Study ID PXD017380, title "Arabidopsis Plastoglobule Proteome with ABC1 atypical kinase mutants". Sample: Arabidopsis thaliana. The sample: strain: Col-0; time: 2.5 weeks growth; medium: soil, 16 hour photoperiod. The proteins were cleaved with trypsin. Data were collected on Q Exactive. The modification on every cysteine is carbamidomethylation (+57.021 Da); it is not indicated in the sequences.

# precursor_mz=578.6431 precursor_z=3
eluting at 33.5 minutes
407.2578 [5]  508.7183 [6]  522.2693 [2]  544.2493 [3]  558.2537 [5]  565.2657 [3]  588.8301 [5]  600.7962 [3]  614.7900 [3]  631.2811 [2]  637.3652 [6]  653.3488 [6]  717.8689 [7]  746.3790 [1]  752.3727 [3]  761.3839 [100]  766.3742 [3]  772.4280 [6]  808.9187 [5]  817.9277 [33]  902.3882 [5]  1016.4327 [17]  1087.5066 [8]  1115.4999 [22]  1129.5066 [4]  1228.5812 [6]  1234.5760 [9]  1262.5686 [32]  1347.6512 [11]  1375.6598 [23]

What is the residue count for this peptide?
Peptide length = 15 residues.

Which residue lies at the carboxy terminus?
Lysine, i.e. K.

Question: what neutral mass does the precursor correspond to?
Evaluating 3 × (m/z − 1.00728) gives 1732.907 Da.

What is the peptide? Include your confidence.
1) VLSEEERAAENVFIK, 99%

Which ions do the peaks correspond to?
[(407.2578, "y3"), (588.8301, "y10(2+)"), (653.3488, "y11(2+)"), (717.8689, "y12(2+)"), (761.3839, "y13(2+)"), (817.9277, "y14(2+)"), (1228.5812, "b11"), (614.7900, "b11(2+)"), (752.3727, "y13-H2O(2+)"), (808.9187, "y14-H2O(2+)")]

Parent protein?
Uncharacterized protein At2g27730, mitochondrial (At2g27730, Q9ZUX4), residues 19 to 33.

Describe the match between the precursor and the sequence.
Calculated m/z: 578.6405; error: +4.6 ppm.